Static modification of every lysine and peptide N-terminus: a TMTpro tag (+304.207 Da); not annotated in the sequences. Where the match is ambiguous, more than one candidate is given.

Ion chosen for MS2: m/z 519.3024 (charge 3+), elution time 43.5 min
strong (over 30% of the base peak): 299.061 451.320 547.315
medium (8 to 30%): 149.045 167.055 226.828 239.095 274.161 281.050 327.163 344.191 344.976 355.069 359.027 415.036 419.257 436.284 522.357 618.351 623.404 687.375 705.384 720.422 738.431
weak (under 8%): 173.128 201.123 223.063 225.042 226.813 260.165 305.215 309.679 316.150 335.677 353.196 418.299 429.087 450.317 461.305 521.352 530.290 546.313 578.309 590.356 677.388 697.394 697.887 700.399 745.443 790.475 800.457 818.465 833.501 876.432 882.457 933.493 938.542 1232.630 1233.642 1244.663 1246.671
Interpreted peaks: 451.320 [y1 +K], 522.357 [y2 +A], 623.404 [y3 +T], 738.431 [y4 +D], 938.542 [y6 +SL], 419.257 [b1 +N], 547.315 [b2 +Q], 618.351 [b3 +A], 705.384 [b4 +S], 818.465 [b5 +L], 933.493 [b6 +D], 720.422 [y4-H2O], 833.501 [y5-H2O], 530.290 [b2-NH3], 687.375 [b4-H2O], 800.457 [b5-H2O], 590.356 [a3], 677.388 [a4], 790.475 [a5], 316.150 [SLD internal], 305.215 [tag ion]
Candidates, best first:
* NQASLDTAK - high
Mods: only the fixed ones
Precursor mass error: -0.6 ppm
Bond coverage: 8 of 8
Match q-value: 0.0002
Measured neutral mass: 1554.885 Da
Order not shown by the fragments: none

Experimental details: Digestion was done with trypsin. MS/MS acquired on Orbitrap Fusion Lumos.